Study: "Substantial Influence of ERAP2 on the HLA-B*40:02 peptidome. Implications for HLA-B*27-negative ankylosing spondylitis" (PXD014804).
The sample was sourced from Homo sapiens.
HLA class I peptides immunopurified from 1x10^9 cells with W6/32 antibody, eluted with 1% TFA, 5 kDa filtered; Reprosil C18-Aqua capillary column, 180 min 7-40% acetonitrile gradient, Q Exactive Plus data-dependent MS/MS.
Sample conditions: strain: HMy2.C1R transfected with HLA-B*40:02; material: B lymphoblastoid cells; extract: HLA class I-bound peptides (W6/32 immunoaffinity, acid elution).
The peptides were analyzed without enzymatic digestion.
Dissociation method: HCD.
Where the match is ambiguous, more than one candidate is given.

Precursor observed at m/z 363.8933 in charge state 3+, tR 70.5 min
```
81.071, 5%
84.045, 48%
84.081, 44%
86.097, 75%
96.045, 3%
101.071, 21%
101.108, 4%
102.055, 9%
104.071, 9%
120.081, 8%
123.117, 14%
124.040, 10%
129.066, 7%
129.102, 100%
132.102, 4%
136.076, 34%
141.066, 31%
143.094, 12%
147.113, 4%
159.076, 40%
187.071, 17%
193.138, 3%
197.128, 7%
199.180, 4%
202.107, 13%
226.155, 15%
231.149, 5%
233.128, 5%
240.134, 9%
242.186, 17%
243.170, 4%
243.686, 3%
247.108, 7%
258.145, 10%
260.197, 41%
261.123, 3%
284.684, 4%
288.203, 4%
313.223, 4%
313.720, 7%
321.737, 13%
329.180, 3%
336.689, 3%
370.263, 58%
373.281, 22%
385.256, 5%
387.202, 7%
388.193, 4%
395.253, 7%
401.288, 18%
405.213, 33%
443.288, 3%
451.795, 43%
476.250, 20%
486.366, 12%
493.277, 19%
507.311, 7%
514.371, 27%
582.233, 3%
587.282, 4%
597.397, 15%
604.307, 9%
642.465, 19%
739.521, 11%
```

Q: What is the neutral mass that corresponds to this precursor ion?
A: (m/z − 1.00728) × 3 = 1088.658 Da.

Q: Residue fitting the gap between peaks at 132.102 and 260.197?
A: gap=128.095; residue=lysine (K); residue mass=128.095

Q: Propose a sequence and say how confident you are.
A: KEFAQIIKI
Confidence in the match: 99%

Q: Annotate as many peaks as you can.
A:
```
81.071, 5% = unknown
84.045, 48% = imm E-H2O
84.081, 44% = imm K-NH3
86.097, 75% = imm L/I
96.045, 3% = unknown
101.071, 21% = imm Q
101.108, 4% = a1
102.055, 9% = imm E
104.071, 9% = unknown
120.081, 8% = imm F
123.117, 14% = unknown
124.040, 10% = unknown
129.066, 7% = unknown
129.102, 100% = unknown
132.102, 4% = y1
136.076, 34% = unknown
141.066, 31% = unknown
143.094, 12% = unknown
147.113, 4% = unknown
159.076, 40% = unknown
187.071, 17% = unknown
193.138, 3% = unknown
197.128, 7% = unknown
199.180, 4% = unknown
202.107, 13% = unknown
226.155, 15% = unknown
231.149, 5% = unknown
233.128, 5% = unknown
240.134, 9% = b2-H2O
242.186, 17% = y2-H2O
243.170, 4% = y2-NH3
243.686, 3% = y4^2+
247.108, 7% = unknown
258.145, 10% = b2
260.197, 41% = y2
261.123, 3% = unknown
284.684, 4% = unknown
288.203, 4% = unknown
313.223, 4% = unknown
313.720, 7% = unknown
321.737, 13% = unknown
329.180, 3% = unknown
336.689, 3% = unknown
370.263, 58% = unknown
373.281, 22% = y3
385.256, 5% = unknown
387.202, 7% = b3-H2O
388.193, 4% = unknown
395.253, 7% = unknown
401.288, 18% = unknown
405.213, 33% = b3
443.288, 3% = unknown
451.795, 43% = unknown
476.250, 20% = b4
486.366, 12% = y4
493.277, 19% = unknown
507.311, 7% = unknown
514.371, 27% = unknown
582.233, 3% = unknown
587.282, 4% = b5-NH3
597.397, 15% = y5-NH3
604.307, 9% = b5
642.465, 19% = unknown
739.521, 11% = unknown
```
Likely interfering peptide: GEYPKLLRL/3 at m/z 363.55, with 187.071 = b2, 288.203 = y2, 401.288 = y3, 514.371 = y4, 642.465 = y5, 739.521 = y6